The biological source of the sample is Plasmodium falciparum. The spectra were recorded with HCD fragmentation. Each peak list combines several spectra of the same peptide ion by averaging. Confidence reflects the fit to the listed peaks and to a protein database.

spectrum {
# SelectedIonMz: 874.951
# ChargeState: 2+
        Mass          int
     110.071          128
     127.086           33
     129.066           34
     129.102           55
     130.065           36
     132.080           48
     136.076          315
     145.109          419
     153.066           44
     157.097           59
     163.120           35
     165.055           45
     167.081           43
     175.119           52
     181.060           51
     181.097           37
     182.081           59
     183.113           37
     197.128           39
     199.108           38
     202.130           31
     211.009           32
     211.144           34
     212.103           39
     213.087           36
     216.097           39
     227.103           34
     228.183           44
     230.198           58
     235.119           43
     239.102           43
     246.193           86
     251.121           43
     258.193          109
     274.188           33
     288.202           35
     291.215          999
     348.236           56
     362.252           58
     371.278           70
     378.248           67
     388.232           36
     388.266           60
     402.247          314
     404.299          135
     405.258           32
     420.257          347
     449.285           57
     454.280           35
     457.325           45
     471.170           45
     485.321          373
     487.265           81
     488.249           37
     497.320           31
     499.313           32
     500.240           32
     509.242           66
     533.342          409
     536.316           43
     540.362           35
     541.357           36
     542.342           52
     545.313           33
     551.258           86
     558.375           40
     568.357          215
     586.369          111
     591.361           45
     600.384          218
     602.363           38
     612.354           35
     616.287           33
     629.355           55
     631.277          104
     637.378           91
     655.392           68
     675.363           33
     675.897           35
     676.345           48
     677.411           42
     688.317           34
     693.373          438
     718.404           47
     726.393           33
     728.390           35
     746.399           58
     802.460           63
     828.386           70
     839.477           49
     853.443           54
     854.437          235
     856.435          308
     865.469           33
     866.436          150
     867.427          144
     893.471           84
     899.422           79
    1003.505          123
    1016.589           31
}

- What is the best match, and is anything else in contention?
  * [iTRAQ4plex]-IINTC[Carbamidomethyl]FYC[Carbamidomethyl]LEK[iTRAQ4plex] - 99%

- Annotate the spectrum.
  imm. Y 136.076, whole tag 145.109, NT internal 216.097, a1 230.198, b1 258.193, y1-NH3 274.188, y1 291.215, b2 371.278, y2-H2O 402.247, y2 420.257, a3 457.325, C[Carbamidomethyl]FY internal 471.170, b3 485.321, y3 533.342, a4 558.375, b4-H2O 568.357, b4 586.369, y4-H2O 675.363, y4-NH3 676.345, y4 693.373, a5 718.404, b5-H2O 728.390, b5 746.399, y5 856.435, a6 865.469, parent-NH3^2+ 866.436, b6 893.471, y6 1003.505

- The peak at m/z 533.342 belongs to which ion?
  The peak at m/z 533.342 belongs to y3, i.e. the last 3 residues (LEK), charge 1+.

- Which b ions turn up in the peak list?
  b1, b2, b3, b4, b5 and b6.

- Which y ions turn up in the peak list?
  y1, y2, y3, y4, y5 and y6.